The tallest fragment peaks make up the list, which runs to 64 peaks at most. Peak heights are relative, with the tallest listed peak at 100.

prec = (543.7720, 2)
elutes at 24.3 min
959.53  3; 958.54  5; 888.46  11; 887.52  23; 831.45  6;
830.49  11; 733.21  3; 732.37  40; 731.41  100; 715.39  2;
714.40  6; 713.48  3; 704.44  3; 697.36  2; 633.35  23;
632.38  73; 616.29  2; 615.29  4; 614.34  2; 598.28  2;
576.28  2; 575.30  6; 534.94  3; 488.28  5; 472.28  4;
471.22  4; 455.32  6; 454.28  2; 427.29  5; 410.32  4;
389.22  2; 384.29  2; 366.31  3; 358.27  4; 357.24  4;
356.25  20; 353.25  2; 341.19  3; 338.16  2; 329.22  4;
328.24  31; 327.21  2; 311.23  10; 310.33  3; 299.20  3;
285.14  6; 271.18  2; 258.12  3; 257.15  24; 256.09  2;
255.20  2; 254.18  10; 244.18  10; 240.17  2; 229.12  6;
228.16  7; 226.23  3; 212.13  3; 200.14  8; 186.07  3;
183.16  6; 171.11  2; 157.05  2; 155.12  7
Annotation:
mz,ion
200.14,b3
226.23,y2-H2O
244.18,y2
257.15,b4
328.24,a5
341.19,y3-NH3
356.25,b5
357.24,b5 M+1
358.27,y3
366.31,y7²⁺
427.29,a6
454.28,y4-H2O
472.28,y4
534.94,p-H2O²⁺
575.30,y5
576.28,y5 M+1
614.34,y6-H2O
632.38,y6
633.35,y6 M+1
714.40,y7-NH3
715.39,y7-NH3 M+1
731.41,y7
732.37,y7 M+1
830.49,y8
831.45,y8 M+1
887.52,y9
888.46,y9 M+1
958.54,y10
959.53,y10 M+1
Candidate sequences:
  GAAGVVGCNNPK (confidence 99%)
Modified residues: none
Chemical formula: C44H75N15O15S
Matched intensity: 77%
Bond coverage: 9 of 11
Residues the ladder does not order: G1-A2, P11-K12

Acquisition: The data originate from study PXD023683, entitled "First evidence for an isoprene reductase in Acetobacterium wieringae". Conditions of this sample: organism: enrichment culture (Acetobacterium wieringae and Comamonas sp.); material: cells; medium: H2/bicarbonate minimal medium; treatment: isoprene; time: 10 days. Protein cleavage by trypsin. Mass spectrometer Orbitrap Fusion Lumos, fragmentation HCD. MS2 resolution: low (0.5 m/z tolerance).